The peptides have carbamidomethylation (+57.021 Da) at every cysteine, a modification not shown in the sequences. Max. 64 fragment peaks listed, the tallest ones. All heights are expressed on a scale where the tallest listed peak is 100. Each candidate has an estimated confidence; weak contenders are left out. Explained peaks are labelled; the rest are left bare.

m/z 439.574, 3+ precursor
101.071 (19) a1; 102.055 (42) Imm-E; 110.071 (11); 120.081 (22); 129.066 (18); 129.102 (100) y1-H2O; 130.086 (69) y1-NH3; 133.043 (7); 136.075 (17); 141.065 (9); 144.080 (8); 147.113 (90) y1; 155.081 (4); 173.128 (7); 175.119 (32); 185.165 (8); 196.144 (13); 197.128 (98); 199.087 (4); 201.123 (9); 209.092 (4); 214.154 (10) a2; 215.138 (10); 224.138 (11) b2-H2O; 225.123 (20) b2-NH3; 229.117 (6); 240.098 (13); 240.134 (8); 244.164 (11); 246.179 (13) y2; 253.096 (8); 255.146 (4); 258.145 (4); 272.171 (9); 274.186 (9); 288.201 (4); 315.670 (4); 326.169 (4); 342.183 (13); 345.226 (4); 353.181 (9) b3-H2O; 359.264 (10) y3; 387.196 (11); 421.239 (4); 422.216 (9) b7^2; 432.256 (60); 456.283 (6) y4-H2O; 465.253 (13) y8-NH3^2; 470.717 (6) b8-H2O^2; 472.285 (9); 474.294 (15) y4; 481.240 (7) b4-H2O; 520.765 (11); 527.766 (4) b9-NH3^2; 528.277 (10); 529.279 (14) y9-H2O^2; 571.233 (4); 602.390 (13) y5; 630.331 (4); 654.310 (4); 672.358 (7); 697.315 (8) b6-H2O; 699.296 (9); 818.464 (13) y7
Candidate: QLEQSEKDLVK
Posterior probability: 99%
Mods: none
Elemental formula: C56H97N15O21
Theoretical neutral mass: 1315.6983 Da
Share of listed intensity explained: 49%
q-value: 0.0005
Taxon: Mus musculus

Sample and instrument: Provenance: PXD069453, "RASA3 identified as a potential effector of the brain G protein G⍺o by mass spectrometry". The sample comes from Mus musculus. Conditions of this sample: material: whole brain lysate immunoprecipitate; treatment: anti-Gαo IP, GTPγS; dose: 100 µM nucleotide; extract: gel plug in-gel tryptic digest. The proteins were cleaved with trypsin. The peptides were measured on Q Exactive Plus.